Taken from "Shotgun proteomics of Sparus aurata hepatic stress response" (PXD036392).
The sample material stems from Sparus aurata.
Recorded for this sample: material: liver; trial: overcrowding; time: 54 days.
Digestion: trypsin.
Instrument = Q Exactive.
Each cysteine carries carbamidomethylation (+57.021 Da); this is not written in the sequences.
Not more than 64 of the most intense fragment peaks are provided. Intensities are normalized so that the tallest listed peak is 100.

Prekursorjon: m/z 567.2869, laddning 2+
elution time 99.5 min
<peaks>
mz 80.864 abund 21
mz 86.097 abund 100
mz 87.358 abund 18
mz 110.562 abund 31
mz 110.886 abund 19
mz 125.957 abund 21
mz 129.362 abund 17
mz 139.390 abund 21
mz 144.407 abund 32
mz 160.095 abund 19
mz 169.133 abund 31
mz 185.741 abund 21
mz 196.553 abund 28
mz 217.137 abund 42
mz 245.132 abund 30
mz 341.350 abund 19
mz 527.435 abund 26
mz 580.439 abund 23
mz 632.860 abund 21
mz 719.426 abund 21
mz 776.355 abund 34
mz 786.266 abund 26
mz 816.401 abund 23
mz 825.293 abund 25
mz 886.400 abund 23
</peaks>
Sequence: IMLPWDSSGK, 60%
Observed mass: 1132.559 Da
Peaks accounted for: {"y7": 776.355, "b2": 245.132, "a2": 217.137, "immonium L/I": 86.097}